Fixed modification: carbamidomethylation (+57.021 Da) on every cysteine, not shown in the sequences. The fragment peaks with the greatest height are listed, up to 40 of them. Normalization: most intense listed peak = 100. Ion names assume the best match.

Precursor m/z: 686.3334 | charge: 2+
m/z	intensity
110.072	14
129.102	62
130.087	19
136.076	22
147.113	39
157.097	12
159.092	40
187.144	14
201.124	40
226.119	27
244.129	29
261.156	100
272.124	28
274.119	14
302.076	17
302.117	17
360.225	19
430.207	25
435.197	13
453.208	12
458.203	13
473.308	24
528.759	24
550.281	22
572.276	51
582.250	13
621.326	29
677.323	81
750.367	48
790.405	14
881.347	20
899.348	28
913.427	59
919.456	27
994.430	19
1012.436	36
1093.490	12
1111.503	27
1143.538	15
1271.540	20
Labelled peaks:
y1	147.11
y2	261.16
y3	360.23
y4	473.31
y6	790.41
y7	919.46
y8^2	528.76
y9	1143.54
y9^2	572.28
b4	453.21
b5	582.25
b7	899.35
b8	1012.44
b9	1111.50
y1-18	129.10
y1-17	130.09
y2-17	244.13
b4-18	435.20
b7-18	881.35
b8-18	994.43
b9-18	1093.49
a2	201.12
precursor-18^2	677.32
imm H	110.07
imm W	159.09
Likeliest peptide: EVSHEW[Oxidation]DLVNK, 75%
Measured neutral mass: 1370.652 Da

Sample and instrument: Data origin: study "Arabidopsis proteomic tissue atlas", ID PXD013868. The sample is from Arabidopsis thaliana. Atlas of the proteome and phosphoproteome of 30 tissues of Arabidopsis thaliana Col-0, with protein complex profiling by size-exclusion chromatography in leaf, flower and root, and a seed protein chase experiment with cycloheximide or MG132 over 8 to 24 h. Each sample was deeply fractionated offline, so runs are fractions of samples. Sample conditions: strain: Columbia-0; genotype: wild type. Digestion was done with trypsin. Acquisition details: instrument Q Exactive HF, fragmentation HCD.